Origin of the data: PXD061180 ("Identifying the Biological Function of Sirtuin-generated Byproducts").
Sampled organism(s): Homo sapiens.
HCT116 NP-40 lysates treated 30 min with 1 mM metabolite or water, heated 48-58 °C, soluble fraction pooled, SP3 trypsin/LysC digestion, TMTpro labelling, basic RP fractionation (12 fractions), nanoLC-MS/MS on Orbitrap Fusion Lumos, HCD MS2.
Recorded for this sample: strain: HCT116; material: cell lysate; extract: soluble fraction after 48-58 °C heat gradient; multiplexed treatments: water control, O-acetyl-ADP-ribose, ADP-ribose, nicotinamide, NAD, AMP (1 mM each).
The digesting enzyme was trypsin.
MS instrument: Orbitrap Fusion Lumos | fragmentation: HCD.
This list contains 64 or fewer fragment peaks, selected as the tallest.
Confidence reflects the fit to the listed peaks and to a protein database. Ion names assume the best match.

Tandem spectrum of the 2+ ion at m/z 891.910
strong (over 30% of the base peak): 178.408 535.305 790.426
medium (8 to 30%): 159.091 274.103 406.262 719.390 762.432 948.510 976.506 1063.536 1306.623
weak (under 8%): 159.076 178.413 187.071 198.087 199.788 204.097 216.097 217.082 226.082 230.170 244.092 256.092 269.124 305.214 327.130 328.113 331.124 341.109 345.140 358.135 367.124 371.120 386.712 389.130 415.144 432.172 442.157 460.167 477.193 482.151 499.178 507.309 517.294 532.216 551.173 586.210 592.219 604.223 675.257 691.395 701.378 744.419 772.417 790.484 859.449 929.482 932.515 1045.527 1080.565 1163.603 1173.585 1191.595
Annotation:
204.097 y2 +AN
477.193 y5 +TGD
592.219 y6 +D
406.262 b1 +[TMTpro]-T
535.305 b2 +E
719.390 b4 +PS
790.426 b5 +A
976.506 b6 +W
1063.536 b7 +S
1191.595 b8 +Q
1306.623 b9 +D
187.071 y2-NH3
358.135 y4-H2O
460.167 y5-NH3
517.294 b2-H2O
701.378 b4-H2O
772.417 b5-H2O
1045.527 b7-H2O
1173.585 b8-H2O
507.309 a2
691.395 a4
762.432 a5
948.510 a6
1163.603 a8
159.076 internal SA
198.087 internal SQ-H2O
216.097 internal SQ
217.082 internal DT
244.092 internal QD
256.092 internal DTG-H2O
274.103 internal DTG
327.130 internal QDT-H2O
331.124 internal SQD
345.140 internal QDT
389.130 internal DTGD
432.172 internal SQDT
159.091 imm. W
305.214 tag ion
Potential peptides:
#1 [TMTpro]-TEPSAWSQDTGDAN (near certain)
Explained intensity: 67% | Cleavages seen: 9 of 13 | Protein match: Protein LYRIC (MTDH, Q86UE4) | Residues: 317-330 | Organism: Homo sapiens | Measured neutral mass: 1781.805 Da | Peptide ends: one end was not made by the enzyme | Order not shown by the fragments: P3-S4, T10-D12, A13-N14